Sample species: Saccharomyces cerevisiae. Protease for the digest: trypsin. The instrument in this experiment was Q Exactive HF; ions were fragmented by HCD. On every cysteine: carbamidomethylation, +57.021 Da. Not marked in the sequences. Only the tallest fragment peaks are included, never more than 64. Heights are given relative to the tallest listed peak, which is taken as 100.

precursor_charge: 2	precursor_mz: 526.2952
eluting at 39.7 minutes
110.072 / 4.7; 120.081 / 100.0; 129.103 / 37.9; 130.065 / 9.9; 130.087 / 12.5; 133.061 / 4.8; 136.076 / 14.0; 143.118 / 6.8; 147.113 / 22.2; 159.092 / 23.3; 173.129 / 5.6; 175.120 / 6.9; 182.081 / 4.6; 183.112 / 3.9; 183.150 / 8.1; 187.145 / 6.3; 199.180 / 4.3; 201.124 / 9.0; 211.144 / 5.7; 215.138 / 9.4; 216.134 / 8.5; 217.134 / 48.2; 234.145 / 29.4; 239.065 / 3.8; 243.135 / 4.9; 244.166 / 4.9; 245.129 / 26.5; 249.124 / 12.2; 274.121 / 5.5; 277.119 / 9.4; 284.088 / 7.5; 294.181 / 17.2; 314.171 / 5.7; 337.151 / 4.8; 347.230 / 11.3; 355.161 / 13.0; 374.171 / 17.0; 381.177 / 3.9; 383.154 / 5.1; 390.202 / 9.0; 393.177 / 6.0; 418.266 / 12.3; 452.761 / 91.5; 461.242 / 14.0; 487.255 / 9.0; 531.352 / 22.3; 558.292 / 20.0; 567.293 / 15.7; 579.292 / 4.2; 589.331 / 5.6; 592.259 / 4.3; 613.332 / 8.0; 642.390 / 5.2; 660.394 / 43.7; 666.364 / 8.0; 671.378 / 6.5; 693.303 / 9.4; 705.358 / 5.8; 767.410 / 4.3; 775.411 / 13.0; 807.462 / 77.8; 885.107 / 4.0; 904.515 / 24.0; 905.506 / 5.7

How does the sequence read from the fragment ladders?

Since the precursor at m/z 526.2952 has charge 2+, its neutral mass is 1050.576 Da.

Reading the y ions from the C-terminus, with water plus a proton (19.018) as the start:
y1 147.113: +128.095 = K
y2 234.145: +87.032 = S
y3 347.230: +113.085 = L/I
y4 418.266: +71.036 = A
y5 531.352: +113.086 = L/I
y6 660.394: +129.042 = E
y7 807.462: +147.068 = F
y8 904.515: +97.053 = P
From the last y ion up to MH+: 147.07 = F

Start at 1.007 (a proton) and follow the b series from the N-terminus:
b2 245.129: +244.122 = maybe F + P, or L/I + M; order not shown
b 705.358: +460.229 = residues not identified by this step
Spacing between the final b ion and MH+ minus water: 328.21 = residues not identified by this step

Record: peptide FPFELAISK, matched; mass 1050.575 Da, calculated. Caveat: nothing in these steps tells L from I.

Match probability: 99%
Assigned peaks: 147.113: y1, 234.145: y2, 347.230: y3, 418.266: y4, 531.352: y5, 660.394: y6, 807.462: y7, 904.515: y8, 452.761: y8^2, 245.129: b2, 705.358: b6, 129.103: y1-H2O, 130.087: y1-NH3, 216.134: y2-H2O, 201.124: y4-NH3^2, 217.134: a2, 215.138: internal-EL-CO, 243.135: internal-EL, 249.124: internal-FE-CO, 277.119: internal-FE, 314.171: internal-ELA, 374.171: internal-PFE, 390.202: internal-FEL, 461.242: internal-FELA, 487.255: internal-PFEL, 558.292: internal-PFELA, 671.378: internal-PFELAI, 120.081: imm. F